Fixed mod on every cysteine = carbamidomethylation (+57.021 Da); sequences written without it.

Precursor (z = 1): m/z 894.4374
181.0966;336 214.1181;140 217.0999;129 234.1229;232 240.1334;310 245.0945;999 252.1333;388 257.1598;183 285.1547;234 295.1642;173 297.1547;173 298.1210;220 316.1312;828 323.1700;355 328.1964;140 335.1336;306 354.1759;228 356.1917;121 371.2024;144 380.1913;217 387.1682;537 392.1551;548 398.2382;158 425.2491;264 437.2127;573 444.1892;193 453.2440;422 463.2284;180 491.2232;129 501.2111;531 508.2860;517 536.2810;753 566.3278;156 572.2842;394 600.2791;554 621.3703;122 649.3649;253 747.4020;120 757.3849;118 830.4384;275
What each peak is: 181.0966 = b2-CH4SO+ | 214.1181 = internal GGV | 217.0999 = a2+ | 240.1334 = internal PAA | 245.0945 = b2+ | 252.1333 = b3-CH4SO+ | 285.1547 = internal AGGV | 295.1642 = y2+ | 297.1547 = internal PAAG | 316.1312 = b3+ | 323.1700 = b4-CH4SO+ | 354.1759 = internal PAAGG | 380.1913 = b5-CH4SO+ | 387.1682 = b4+ | 437.2127 = b6-CH4SO+ | 444.1892 = b5+ | 453.2440 = internal PAAGGV | 501.2111 = b6+ | 536.2810 = b7-CH4SO+ | 572.2842 = a7+ | 600.2791 = b7+ | 649.3649 = b8-CH4SO+ | 747.4020 = y8+ | 830.4384 = precursor-CH4SO+
Possible peptides: {"M[Oxidation]PAAGGVLY": "near certain, 99%"}
Formula: C40H63N9O12S
Mass error: -1.8 ppm
Protein match: Hepatocyte growth factor-regulated tyrosine kinase substrate (HGS, O14964)
Protein positions: 573-581
Observed mass: 893.430 Da

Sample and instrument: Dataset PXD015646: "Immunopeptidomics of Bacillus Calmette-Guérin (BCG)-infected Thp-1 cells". PMA-differentiated THP-1 cells infected with BCG-GFP; lysis, immunoprecipitation with W6/32 (HLA class I), acid elution, RP-HPLC cleanup into two pooled fractions (odd/even); nanoLC-MS/MS on Orbitrap Fusion Lumos, HCD, searched with no enzyme specificity. Sample conditions: organism: Homo sapiens infected with Mycobacterium bovis BCG; strain: THP-1; material: macrophage-like cells (PMA-differentiated); treatment: infection with BCG-GFP; extract: HLA class I-bound peptides (W6/32 immunoprecipitation); fraction: pooled odd HPLC fractions. Sample preparation did not include digestion with a protease. Instrument used: Orbitrap Fusion Lumos.